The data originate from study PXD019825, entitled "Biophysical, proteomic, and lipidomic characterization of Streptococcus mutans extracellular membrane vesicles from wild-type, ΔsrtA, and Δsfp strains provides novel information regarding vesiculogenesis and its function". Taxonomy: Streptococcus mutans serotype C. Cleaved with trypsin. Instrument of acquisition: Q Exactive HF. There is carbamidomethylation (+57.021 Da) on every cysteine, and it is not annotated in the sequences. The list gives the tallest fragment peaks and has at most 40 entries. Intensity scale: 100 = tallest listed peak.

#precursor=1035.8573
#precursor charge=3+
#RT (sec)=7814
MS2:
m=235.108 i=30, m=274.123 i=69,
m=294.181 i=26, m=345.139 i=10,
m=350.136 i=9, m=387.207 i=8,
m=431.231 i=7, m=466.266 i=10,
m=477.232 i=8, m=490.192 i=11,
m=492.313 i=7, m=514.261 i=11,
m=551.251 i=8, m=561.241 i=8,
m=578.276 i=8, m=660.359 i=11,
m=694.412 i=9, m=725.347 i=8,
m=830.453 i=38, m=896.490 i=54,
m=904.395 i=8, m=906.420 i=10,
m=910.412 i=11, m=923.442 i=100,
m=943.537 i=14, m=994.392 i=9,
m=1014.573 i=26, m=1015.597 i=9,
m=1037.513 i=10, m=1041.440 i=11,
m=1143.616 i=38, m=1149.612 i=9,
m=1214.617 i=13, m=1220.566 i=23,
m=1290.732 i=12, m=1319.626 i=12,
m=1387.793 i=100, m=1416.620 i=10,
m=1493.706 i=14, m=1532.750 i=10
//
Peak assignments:
b2: 235.108
y2: 294.181
internal-ATGD: 345.139
internal-PSFV: 431.231
y4: 466.266
b5-H2O: 490.192
b6-H2O: 561.241
y13 2+: 694.412
y8: 896.490
y22 2+: 1214.617
y12: 1290.732
y13: 1387.793
Ranked matches:
  YATGDAVMLMDGDLQHPPALIPSFVTAFK (prob. 0.90)
Chemical formula: C142H217N33O41S2
Calculated monoisotopic mass: 3104.5351 Da
Precursor mass error: +4.8 ppm
Bond coverage: 7 of 28
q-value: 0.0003
Observed mass: 3104.550 Da
Order not shown by the fragments: Y1-A2, T3-V7, M8-H16, P18-I21, P22-V25, T26-A27, F28-K29